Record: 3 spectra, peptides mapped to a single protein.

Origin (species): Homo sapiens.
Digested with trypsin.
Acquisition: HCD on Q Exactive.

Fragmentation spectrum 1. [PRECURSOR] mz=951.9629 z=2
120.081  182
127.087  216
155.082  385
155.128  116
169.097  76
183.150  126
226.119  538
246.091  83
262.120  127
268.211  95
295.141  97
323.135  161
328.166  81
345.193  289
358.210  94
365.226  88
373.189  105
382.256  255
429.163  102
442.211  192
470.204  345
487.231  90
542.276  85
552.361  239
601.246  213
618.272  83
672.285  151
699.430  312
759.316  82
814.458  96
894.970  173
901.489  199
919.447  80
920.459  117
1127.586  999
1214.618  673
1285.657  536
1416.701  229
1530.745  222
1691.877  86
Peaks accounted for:
155.128  y1
268.211  y2
382.256  y3
552.361  y5
699.430  y6
814.458  y7
901.489  y8
1127.586  y10
1214.618  y11
1285.657  y12
1416.701  y13
1530.745  y14
155.082  b2
226.119  b3
373.189  b4
487.231  b5
618.272  b6
365.226  y3-NH3
470.204  b5-NH3
601.246  b6-NH3
672.285  b7-NH3
759.316  b8-NH3
127.087  a2
345.193  a4
169.097  int(PA)
246.091  int(NM)
262.120  int(FN)
429.163  int(PESD)
120.081  immonium F
Peptide call: GPAFNMASPESDFGINLK(+8)
Est. probability: 0.99

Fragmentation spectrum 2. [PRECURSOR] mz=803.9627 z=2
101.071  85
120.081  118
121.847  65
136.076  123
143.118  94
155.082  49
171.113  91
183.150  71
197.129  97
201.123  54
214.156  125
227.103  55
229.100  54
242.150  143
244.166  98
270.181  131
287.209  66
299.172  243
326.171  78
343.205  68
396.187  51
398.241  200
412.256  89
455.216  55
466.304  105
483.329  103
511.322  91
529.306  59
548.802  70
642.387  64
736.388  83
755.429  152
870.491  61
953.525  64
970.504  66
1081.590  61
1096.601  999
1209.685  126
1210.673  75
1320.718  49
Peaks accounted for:
343.205  y3
529.306  y5
642.387  y6
870.491  y8
1096.601  y10
548.802  y10++
1209.685  y11
270.181  b3
398.241  b4
511.322  b5
1320.718  y12-NH3
483.329  a5
143.118  int(GI-CO)
171.113  int(GI)
201.123  int(LS)
214.156  int(IQ-CO)
227.103  int(PE)
242.150  int(IQ)
299.172  int(GIQ)
326.171  int(PEV)
412.256  int(GIQL)
455.216  int(PEVE)
101.071  immonium Q
Peptide call: VGIQLPEVELSVSTK(+8)
Est. probability: 0.99

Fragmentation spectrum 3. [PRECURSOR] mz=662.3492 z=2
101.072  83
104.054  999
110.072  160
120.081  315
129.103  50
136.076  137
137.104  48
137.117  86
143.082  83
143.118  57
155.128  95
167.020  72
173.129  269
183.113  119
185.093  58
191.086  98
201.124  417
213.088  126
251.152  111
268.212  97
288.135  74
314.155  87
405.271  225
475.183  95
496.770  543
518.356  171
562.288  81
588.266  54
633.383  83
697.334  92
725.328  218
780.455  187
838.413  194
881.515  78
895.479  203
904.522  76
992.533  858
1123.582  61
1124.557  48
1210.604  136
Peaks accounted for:
155.128  y1
268.212  y2
405.271  y3
518.356  y4
633.383  y5
780.455  y6
895.479  y7
992.533  y8
496.770  y8++
1123.582  y9
562.288  y9++
1210.604  y10
201.124  b2
137.117  y1-H2O
183.113  b2-H2O
314.155  b3-H2O
173.129  a2
185.093  int(PD-CO)
213.088  int(PD)
251.152  int(LH)
475.183  int(PDFD)
588.266  int(PDFDL)
725.328  int(PDFDLH)
104.054  immonium M
110.072  immonium H
120.081  immonium F
Peptide call: ISMPDFDLHLK(+8)
Est. probability: 0.99

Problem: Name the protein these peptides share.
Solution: Neuroblast differentiation-associated protein AHNAK (AHNAK, Q09666).